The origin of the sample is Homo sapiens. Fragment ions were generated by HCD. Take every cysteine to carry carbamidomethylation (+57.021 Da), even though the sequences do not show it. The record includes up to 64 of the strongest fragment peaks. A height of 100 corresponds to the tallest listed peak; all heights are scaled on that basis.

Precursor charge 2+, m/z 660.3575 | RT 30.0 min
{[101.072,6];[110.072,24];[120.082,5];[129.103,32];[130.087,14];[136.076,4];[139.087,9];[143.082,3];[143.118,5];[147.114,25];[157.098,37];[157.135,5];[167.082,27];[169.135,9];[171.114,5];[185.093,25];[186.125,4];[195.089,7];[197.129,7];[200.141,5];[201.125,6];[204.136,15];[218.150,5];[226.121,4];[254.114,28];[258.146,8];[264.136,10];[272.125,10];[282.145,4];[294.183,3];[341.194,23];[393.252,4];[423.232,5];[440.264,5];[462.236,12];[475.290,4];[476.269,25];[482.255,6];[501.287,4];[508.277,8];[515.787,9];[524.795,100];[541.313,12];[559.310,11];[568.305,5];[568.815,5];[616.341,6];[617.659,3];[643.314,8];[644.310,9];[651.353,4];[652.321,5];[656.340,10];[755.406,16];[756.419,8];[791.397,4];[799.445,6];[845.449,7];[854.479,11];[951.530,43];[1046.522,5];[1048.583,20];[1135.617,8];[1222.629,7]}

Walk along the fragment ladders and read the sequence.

Since the precursor at m/z 660.3575 has charge 2+, its neutral mass is 1318.700 Da.

Beginning at water plus a proton (19.018), read the y ions from the C-terminus:
y1 147.114: +128.096 = K
y2 204.136: +57.022 = G
y3 341.194: +137.058 = H
y4 440.264: +99.070 = V
y5 541.313: +101.049 = T
y6 656.340: +115.027 = D
y7 755.406: +99.066 = V
y8 854.479: +99.073 = V
y9 951.530: +97.051 = P
y10 1048.583: +97.053 = P
y11 1135.617: +87.034 = S
End of the y ladder to MH+: 184.09 = a gap consistent with P + S

The b-ion series, read from the N-terminus, with a start of 1.007 (one proton):
b2 185.093: +184.086 = a gap consistent with P + S
b3 272.125: +87.032 = S

Together the steps give <184.086>SPPVVDTVHGK, with each open stretch written as its mass.

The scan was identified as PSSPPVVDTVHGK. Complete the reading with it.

PS weighs 184.085, for the gap of 184.086.
The whole peptide comes to 1318.688 Da, against 1318.700 measured.

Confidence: firm
Assignments: {"y1": 147.114, "y2": 204.136, "y3": 341.194, "y4": 440.264, "y5": 541.313, "y6": 656.340, "y7": 755.406, "y8": 854.479, "y9": 951.530, "y9^2+": 476.269, "y10": 1048.583, "y10^2+": 524.795, "y11": 1135.617, "b2": 185.093, "b3": 272.125, "y1-H2O": 129.103, "y1-NH3": 130.087, "y2-H2O": 186.125, "y10-H2O^2+": 515.787, "y11-H2O^2+": 559.310, "b2-H2O": 167.082, "b3-H2O": 254.114, "a2": 157.098, "prec-H2O^2+": 651.353, "int. PV-CO": 169.135, "int. HG": 195.089, "int. PV": 197.129, "int. TV": 201.125, "int. SPP-H2O": 264.136, "int. SPP": 282.145, "int. PPV": 294.183, "int. PPVV": 393.252, "int. PPVVD": 508.277, "imm. H": 110.072}